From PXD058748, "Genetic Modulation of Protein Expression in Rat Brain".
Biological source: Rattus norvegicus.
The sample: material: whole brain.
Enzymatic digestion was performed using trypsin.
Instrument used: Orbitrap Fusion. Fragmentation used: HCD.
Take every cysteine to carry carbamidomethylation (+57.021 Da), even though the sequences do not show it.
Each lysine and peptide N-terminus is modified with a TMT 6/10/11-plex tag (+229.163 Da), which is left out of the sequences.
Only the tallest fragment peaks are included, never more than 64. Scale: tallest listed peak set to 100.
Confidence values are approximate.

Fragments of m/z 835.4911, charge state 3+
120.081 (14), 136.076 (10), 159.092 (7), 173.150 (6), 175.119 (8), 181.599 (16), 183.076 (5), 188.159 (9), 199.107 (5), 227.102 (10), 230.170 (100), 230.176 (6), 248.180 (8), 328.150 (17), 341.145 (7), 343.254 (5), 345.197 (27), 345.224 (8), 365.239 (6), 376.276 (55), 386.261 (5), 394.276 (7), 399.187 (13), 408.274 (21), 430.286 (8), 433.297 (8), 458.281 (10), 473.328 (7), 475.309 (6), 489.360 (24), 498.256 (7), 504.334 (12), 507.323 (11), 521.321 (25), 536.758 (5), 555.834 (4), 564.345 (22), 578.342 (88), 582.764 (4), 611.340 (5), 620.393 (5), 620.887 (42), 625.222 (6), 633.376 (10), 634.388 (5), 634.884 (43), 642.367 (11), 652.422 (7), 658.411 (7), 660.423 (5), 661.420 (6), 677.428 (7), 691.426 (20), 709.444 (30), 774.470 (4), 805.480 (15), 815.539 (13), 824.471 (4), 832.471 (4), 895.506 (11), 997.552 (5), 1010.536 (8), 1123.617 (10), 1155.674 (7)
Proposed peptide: DLKPENLILDADGYLK
Reliability: very high, 99%
Could also be: none
Modified residues: only the fixed ones
Elemental formula: C106[13C]12H193N22[15N]3O33
Bonds covered: 14 of 15
Protein: cGMP-dependent protein kinase 2 (Prkg2, Q64595)
Protein positions: 576-591
Taxon: Rattus norvegicus
Neutral mass: 2503.451 Da
Assigned peaks:
230.170  cleaved tag
578.342  b6²⁺
376.276  y1
634.884  b7²⁺
709.444  y4
345.197  b1
521.321  b5²⁺
489.360  y2
408.274  b3²⁺
691.426  b8²⁺
805.480  b10²⁺
815.539  b3
895.506  y6
227.102  int PE
1123.617  y8
458.281  b2
136.076  imm Y
1010.536  y7
430.286  a2
341.145  int PEN
1155.674  b6
652.422  y3
199.107  int PE-CO
824.471  y5